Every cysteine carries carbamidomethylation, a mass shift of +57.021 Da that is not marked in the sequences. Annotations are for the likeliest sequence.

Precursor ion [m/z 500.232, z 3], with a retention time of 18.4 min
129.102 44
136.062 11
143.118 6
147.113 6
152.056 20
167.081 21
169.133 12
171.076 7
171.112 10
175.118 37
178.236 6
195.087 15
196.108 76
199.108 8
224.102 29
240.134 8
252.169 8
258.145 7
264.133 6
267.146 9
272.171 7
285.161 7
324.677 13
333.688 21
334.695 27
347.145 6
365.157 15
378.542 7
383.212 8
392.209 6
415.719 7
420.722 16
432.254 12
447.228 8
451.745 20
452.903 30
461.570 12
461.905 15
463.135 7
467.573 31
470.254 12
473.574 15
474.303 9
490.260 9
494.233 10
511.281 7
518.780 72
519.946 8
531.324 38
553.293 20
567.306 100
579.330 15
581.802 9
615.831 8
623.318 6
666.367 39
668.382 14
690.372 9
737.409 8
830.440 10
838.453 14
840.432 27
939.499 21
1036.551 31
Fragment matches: {"y1 +R": 175.118, "y4 +SLV": 474.303, "y5 +G": 531.324, "y6 +H": 668.382, "y6(2+)": 334.695, "y7(2+) +D": 392.209, "y8 +G": 840.432, "y8(2+)": 420.722, "y9 +V": 939.499, "y9(2+)": 470.254, "y10 +P": 1036.551, "y10(2+)": 518.780, "b2 +HG": 195.087, "b4 +TS[+79.9663]": 463.135, "y11-98(2+)": 553.293, "b4-98": 365.157, "precursor-98(3+)": 467.573, "precursor-18(3+)": 494.233, "internal GSL-18": 240.134, "internal GSL": 258.145}
Peptide: HGTS[+79.9663]PVGDHGSLVR
Confidence: 90%
Runners-up: HGT[+79.9663]SPVGDHGSLVR [10%]
Same sequence; the site is what is uncertain.
Mods: phosphorylation on S4; Calculated monoisotopic mass: 1497.6726 Da; Bonds covered: 9 of 13; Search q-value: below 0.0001; Stretches of unproven order: H1-G2, T3-S4, S11-V13

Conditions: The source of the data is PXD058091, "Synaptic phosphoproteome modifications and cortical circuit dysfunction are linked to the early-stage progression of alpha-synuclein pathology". Sample: Mus musculus. Sample details: strain: C57; material: sensorimotor cortex homogenate; treatment: alpha-synuclein preformed fibrils; time: 3 months post-injection; extract: phosphopeptide enrichment (PolyMAC). Enzyme used for proteolysis: trypsin. Which instrument and fragmentation? Orbitrap Fusion Lumos and HCD.